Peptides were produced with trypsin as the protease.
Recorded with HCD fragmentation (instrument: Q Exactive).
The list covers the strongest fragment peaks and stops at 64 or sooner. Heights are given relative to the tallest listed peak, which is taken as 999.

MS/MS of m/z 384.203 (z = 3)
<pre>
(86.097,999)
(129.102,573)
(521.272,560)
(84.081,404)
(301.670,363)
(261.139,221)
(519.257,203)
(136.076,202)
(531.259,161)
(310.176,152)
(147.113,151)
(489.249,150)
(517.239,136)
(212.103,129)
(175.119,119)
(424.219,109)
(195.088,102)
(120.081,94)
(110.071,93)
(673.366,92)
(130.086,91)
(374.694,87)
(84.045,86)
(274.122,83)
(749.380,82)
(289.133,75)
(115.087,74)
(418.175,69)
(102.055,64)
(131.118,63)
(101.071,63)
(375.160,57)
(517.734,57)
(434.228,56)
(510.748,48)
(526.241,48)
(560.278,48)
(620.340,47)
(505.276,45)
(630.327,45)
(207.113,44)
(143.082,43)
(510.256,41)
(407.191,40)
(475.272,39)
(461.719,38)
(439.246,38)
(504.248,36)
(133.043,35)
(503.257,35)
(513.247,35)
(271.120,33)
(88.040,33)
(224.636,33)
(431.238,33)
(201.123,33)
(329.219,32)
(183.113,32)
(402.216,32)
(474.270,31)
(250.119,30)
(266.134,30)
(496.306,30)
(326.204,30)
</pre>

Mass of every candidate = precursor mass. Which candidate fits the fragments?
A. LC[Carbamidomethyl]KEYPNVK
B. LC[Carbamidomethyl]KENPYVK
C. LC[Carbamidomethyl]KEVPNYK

The answer is C.

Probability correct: 0.99
Ion assignments: 84.045 imm(E-H2O), 84.081 imm(K-NH3), 86.097 imm(L/I), 102.055 imm(E), 129.102 y1-H2O, 130.086 y1-NH3, 133.043 imm(C(cam)), 136.076 imm(Y), 147.113 y1, 212.103 internal PN, 261.139 y4++, 266.134 b4++, 274.122 b2, 289.133 internal C[Carbamidomethyl]K, 310.176 y2, 402.216 b3, 407.191 y3-NH3, 418.175 internal C[Carbamidomethyl]KE, 424.219 y3, 439.246 y7++, 503.257 y4-H2O, 504.248 y4-NH3, 510.256 y8-H2O++, 510.748 y8-NH3++, 513.247 b4-H2O, 517.239 internal C[Carbamidomethyl]KEV, 519.257 y8++, 521.272 y4, 531.259 b4, 620.340 y5, 630.327 b5, 749.380 y6